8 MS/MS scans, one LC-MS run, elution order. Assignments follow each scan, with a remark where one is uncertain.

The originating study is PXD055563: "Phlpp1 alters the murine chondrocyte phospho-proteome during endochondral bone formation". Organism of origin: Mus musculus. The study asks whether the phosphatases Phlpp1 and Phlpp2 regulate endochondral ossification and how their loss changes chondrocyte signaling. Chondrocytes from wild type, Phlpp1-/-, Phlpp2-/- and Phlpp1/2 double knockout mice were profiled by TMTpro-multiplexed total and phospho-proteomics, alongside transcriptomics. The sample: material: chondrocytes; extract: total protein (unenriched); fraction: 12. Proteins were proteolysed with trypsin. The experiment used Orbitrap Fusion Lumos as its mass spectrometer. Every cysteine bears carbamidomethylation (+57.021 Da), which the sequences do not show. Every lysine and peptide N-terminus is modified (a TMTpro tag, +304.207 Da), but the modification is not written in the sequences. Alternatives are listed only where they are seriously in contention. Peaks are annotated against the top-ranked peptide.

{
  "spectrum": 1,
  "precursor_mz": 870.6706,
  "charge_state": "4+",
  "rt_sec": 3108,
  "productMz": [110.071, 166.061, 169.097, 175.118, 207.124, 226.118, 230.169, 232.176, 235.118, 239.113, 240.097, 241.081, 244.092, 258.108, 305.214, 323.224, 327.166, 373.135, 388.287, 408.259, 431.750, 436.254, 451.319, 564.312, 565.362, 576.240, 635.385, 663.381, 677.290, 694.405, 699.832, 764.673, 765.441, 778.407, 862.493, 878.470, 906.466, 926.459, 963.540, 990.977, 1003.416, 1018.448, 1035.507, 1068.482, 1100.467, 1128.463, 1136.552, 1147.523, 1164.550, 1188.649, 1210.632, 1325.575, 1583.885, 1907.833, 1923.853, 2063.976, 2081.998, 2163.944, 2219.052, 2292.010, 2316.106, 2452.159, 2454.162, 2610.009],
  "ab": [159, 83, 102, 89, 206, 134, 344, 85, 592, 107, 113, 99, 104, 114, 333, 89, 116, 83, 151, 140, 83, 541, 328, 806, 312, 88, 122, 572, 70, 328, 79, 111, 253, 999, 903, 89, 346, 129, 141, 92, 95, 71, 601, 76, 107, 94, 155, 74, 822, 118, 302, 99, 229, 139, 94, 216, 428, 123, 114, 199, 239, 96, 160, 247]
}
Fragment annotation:
* 778.407 = b4
* 862.493 = y5
* 1164.550 = b7
* 564.312 = b2
* 1035.507 = b6
* 235.118 = PH internal
* 663.381 = b3
* 436.254 = b1
* 2081.998 = y15
* 906.466 = b5
* 305.214 = tag ion
* 694.405 = y3
* 451.319 = y1
* 565.362 = y2
* 765.441 = y4
* 2316.106 = y17
* 2063.976 = y15-H2O
* 207.124 = PH-CO internal
* 2292.010 = b16
* 110.071 = imm H
* 1136.552 = a7
* 963.540 = y6
* 408.259 = a1
* 1907.833 = b13
* 226.118 = QP internal
* 926.459 = y13 2+
* 2163.944 = b15
* 635.385 = a3
* 1188.649 = y8
* 327.166 = PQT internal
* 2219.052 = y16
* 258.108 = QE internal
* 240.097 = QE-H2O internal
* 239.113 = HT internal
* 244.092 = DQ internal
* 169.097 = PA internal
* 990.977 = y14 2+
* 878.470 = a5
* 431.750 = y5 2+
* 373.135 = DQE internal
* 699.832 = b9 2+
* 1147.523 = b7-NH3
* 1018.448 = b14 2+
Matches:
1. MQVDQEEPHTEEQQQQPQTPAENK with a sodium ion in place of a proton (+21.982 Da); the site is not settled - high

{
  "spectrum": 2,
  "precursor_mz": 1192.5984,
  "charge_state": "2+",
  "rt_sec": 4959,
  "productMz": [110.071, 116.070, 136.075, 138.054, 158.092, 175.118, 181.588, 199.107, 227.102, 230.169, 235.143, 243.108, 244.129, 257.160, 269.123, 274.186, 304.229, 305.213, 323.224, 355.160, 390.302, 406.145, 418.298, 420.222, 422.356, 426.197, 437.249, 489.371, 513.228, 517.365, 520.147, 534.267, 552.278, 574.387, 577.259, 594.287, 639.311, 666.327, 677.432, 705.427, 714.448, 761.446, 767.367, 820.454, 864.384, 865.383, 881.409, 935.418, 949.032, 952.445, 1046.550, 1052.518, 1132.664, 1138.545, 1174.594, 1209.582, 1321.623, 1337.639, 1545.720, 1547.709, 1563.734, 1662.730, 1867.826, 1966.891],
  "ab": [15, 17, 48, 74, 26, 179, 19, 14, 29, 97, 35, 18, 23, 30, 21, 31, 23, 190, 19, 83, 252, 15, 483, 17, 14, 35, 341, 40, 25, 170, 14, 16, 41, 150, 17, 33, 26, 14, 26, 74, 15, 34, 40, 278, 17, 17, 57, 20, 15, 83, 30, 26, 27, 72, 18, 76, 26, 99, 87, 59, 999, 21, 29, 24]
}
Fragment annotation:
* 1563.734 = y14
* 418.298 = b1
* 437.249 = y3
* 820.454 = b5
* 390.302 = a1
* 305.213 = tag ion
* 175.118 = y1
* 517.365 = b2
* 574.387 = b3
* 1337.639 = y12
* 1545.720 = y14-H2O
* 355.160 = PEQ internal
* 952.445 = y8
* 1209.582 = y11
* 705.427 = b4
* 1138.545 = y10
* 881.409 = y7
* 136.075 = imm Y
* 552.278 = y4
* 489.371 = a2
* 767.367 = y6
* 426.197 = PEQA internal
* 274.186 = y2
* 257.160 = y2-NH3
* 1046.550 = b7
* 227.102 = PE internal
* 677.432 = a4
* 158.092 = y1-NH3
* 639.311 = y5
* 513.228 = PEQAS internal
* 935.418 = y8-NH3
* 243.108 = NQ internal
* 865.383 = y7-NH3 isotope
* 864.384 = y7-NH3
* 420.222 = y3-NH3
* 534.267 = y4-H2O
* 199.107 = PE-CO internal
Matches:
1. LVGMDPEQASVANQSDYVR selected as M+1 - very high
Molecular formula: C95[13C]7H164N26[15N]2O35S | Theoretical neutral mass: 2382.1810 Da | Matched intensity: 85% | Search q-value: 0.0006

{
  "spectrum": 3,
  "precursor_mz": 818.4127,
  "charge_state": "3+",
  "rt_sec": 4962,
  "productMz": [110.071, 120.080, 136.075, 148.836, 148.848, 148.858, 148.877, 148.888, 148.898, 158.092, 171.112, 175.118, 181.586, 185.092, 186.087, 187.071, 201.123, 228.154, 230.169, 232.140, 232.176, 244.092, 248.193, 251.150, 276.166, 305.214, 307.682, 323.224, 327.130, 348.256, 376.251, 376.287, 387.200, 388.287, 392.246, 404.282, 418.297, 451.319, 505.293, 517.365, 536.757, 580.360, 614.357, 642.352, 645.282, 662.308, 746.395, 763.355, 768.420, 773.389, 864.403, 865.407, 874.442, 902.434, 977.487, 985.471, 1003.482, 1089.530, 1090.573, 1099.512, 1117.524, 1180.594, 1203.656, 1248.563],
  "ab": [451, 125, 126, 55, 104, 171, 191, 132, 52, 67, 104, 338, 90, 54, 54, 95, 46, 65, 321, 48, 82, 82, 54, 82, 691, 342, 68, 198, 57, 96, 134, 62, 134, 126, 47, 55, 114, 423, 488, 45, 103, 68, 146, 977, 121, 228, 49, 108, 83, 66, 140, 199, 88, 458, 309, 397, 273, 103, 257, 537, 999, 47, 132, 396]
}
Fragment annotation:
* 1117.524 = b7
* 642.352 = b3
* 276.166 = y2
* 1099.512 = b7-H2O
* 505.293 = b2
* 902.434 = b5
* 110.071 = imm H
* 985.471 = b6-H2O
* 1248.563 = b8
* 305.214 = tag ion
* 175.118 = y1
* 977.487 = y9
* 1003.482 = b6
* 1090.573 = y10
* 662.308 = y6
* 865.407 = y8 isotope
* 614.357 = a3
* 864.403 = y8
* 387.200 = b4 2+
* 376.251 = b1
* 1203.656 = y11
* 645.282 = y6-NH3
* 763.355 = y7
* 1089.530 = a7
* 348.256 = a1
* 874.442 = a5
* 158.092 = y1-NH3
* 773.389 = b4
* 185.092 = PS internal
Matches:
1. AEHMETNMLILTTPSSDTR selected as M+2 - very high
Molecular formula: C96[13C]7H172N26[15N]2O36S2 | Theoretical neutral mass: 2450.2106 Da | Matched intensity: 71% | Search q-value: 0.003

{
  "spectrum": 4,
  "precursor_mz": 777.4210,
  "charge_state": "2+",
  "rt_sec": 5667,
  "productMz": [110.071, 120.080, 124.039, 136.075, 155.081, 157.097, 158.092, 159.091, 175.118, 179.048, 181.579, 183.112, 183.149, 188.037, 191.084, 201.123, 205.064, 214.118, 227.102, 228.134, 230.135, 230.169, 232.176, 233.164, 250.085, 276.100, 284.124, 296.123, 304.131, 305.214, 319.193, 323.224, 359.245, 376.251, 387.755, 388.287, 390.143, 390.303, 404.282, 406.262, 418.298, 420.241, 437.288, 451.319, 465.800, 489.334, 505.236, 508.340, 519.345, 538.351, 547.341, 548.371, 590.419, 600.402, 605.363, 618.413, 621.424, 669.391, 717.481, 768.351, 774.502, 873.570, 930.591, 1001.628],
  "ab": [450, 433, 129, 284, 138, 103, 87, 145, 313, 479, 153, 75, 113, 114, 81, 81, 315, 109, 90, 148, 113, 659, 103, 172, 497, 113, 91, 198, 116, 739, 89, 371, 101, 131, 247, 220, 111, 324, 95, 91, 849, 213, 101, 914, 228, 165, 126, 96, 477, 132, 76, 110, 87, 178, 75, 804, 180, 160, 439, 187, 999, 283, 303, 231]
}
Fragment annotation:
* 774.502 = b5
* 418.298 = b1
* 618.413 = b3
* 305.214 = tag ion
* 250.085 = y2
* 179.048 = y1
* 519.345 = b2
* 717.481 = b4
* 390.303 = a1
* 930.591 = b7
* 873.570 = b6
* 1001.628 = b8
* 600.402 = b3-H2O
* 228.134 = VGA internal
* 304.131 = VGM[+15.9949] internal
* 276.100 = GM[+15.9949]A internal
* 390.143 = y4-CH4SO
* 214.118 = GVG internal
* 590.419 = a3
Matches:
1. ITVVGVGAVGM[+15.9949]AC - very high
Molecular formula: C60[13C]7H117N15[15N]2O20S2 | Theoretical neutral mass: 1552.8278 Da | Matched intensity: 46% | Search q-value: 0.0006

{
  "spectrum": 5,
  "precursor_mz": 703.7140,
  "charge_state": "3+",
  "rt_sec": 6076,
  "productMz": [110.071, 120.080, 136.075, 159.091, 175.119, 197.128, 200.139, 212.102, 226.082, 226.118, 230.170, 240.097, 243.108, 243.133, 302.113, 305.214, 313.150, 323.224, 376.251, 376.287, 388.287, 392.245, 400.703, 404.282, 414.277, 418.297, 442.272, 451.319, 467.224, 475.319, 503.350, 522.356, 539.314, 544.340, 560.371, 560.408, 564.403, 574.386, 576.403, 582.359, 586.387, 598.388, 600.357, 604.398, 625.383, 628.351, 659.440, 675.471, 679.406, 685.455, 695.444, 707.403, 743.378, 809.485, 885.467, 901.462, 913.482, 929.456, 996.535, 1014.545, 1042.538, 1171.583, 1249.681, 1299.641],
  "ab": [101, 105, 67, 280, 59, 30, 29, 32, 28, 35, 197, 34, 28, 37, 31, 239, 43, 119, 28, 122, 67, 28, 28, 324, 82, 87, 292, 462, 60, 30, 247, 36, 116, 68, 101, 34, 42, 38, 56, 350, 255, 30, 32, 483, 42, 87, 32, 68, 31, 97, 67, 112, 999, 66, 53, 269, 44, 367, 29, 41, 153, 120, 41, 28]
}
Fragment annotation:
* 743.378 = b3
* 451.319 = y1
* 929.456 = b4
* 582.359 = y2
* 442.272 = b1
* 159.091 = imm W
* 901.462 = a4
* 305.214 = tag ion
* 1042.538 = b5
* 1171.583 = b6
* 110.071 = imm H
* 628.351 = b2
* 414.277 = a1
* 695.444 = y3
* 809.485 = y4
* 1014.545 = a5
* 243.133 = LE internal
* 600.357 = a2
* 302.113 = WD internal
* 243.108 = QN internal
* 1299.641 = b7
Matches:
1. HWDWLEQNIMK selected as M+1 - very high
Molecular formula: C85[13C]14H148N20[15N]4O24S | Theoretical neutral mass: 2107.1170 Da | Matched intensity: 53% | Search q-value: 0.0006

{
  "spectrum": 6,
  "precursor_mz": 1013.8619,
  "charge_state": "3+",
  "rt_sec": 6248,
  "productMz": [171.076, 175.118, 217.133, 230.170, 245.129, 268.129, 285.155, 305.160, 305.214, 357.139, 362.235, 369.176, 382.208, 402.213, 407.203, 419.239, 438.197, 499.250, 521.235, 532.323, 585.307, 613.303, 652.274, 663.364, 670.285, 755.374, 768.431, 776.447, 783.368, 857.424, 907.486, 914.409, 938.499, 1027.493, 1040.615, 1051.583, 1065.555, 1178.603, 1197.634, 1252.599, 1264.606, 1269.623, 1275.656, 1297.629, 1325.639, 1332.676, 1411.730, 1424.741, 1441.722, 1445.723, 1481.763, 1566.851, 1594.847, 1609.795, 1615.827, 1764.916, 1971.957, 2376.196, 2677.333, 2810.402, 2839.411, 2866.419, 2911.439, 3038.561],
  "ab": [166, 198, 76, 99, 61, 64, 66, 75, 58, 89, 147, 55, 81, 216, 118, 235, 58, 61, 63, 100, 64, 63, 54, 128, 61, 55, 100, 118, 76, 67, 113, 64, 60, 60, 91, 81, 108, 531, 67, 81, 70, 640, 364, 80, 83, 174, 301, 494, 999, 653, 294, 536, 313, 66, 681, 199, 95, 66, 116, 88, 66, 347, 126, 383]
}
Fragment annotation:
* 1615.827 = y15
* 1445.723 = y13
* 1566.851 = a14
* 1178.603 = y10
* 1424.741 = b12
* 1275.656 = y11
* 1594.847 = b14
* 1481.763 = b13
* 419.239 = y3
* 402.213 = y3-NH3
* 1764.916 = b16
* 175.118 = y1
* 1332.676 = y12
* 171.076 = P[+15.9949]G internal
* 362.235 = b1
* 663.364 = y5
* 776.447 = y6
* 907.486 = y7
* 1065.555 = y9
* 532.323 = y4
* 768.431 = b5-NH3
* 1971.957 = y19
* 357.139 = P[+15.9949]GAD internal
* 1051.583 = b8-NH3
* 217.133 = PF-CO internal
* 305.160 = y2-NH3
* 857.424 = y16-NH3 2+
* 268.129 = PP[+15.9949]G internal
* 613.303 = PP[+15.9949]GTML internal
* 245.129 = PF internal
* 938.499 = b7-NH3
* 438.197 = P[+15.9949]GPP[+15.9949]G internal
* 305.214 = tag ion
* 369.176 = PP[+15.9949]GT internal
Matches:
1. GPP[+15.9949]GRP[+15.9949]GLP[+15.9949]GADGLP[+15.9949]GPP[+15.9949]GTMLMLPFR - moderate

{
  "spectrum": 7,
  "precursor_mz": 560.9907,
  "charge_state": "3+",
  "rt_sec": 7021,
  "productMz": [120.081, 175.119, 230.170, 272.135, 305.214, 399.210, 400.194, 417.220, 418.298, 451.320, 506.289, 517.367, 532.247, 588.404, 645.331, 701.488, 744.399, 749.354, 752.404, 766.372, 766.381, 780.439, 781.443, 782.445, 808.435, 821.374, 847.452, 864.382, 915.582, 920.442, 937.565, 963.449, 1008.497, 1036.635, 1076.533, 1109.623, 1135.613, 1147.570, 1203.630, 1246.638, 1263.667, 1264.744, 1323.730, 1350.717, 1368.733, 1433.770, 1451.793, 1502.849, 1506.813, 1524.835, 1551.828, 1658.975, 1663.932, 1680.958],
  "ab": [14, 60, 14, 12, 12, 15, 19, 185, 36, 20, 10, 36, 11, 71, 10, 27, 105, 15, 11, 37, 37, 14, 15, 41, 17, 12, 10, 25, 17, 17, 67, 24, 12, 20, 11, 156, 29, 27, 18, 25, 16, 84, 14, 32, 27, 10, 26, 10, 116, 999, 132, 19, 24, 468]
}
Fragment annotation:
* 1680.958 = parent
* 417.220 = y3
* 744.399 = y6
* 1264.744 = b9
* 588.404 = b3
* 937.565 = b6
* 175.119 = y1
* 418.298 = b1
* 517.367 = b2
* 701.488 = b4
* 1147.570 = y10-NH3
* 1246.638 = y11-NH3
* 864.382 = y7-NH3
* 963.449 = y8-NH3
* 1036.635 = b7
* 400.194 = y3-NH3
* 1263.667 = y11
* 399.210 = y3-H2O
* 272.135 = y2-NH3
* 305.214 = tag ion
* 1076.533 = y9-NH3
* 532.247 = y4
* 645.331 = y5
Matches:
1. LVAIVDVIDQNR with a sodium ion in place of a proton (+21.982 Da) (unlocalised) - high

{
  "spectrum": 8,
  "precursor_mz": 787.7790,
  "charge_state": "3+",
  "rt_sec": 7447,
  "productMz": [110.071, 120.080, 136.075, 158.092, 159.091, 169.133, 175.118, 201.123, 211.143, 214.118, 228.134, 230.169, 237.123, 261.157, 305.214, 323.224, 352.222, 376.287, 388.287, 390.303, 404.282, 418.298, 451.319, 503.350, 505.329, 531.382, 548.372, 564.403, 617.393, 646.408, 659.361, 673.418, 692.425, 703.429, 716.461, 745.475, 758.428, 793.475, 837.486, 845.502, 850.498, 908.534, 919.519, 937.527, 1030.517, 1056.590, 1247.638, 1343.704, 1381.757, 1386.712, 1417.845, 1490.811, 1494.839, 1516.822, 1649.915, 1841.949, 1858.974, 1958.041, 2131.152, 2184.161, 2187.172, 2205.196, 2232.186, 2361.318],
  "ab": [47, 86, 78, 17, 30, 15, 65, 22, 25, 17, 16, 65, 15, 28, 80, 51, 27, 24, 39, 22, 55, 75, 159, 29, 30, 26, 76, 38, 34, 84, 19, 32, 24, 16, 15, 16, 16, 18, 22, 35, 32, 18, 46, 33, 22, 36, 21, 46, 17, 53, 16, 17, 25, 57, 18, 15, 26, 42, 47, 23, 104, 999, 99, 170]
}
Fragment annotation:
* 2361.318 = parent
* 305.214 = tag ion
* 175.118 = y1
* 1516.822 = y13
* 404.282 = b1
* 1386.712 = y12-NH3
* 1958.041 = y17
* 1056.590 = y9
* 845.502 = b5
* 617.393 = b3
* 159.091 = imm W
* 503.350 = b2
* 1858.974 = y16
* 376.287 = a1
* 659.361 = y5
* 1490.811 = b11
* 158.092 = y1-NH3
* 758.428 = y6
* 1841.949 = y16-NH3
* 716.461 = b4
Matches:
1. VVNVELPVEANLVWQLGR plus a sodium ion in place of a proton (+21.982 Da), site not determined - high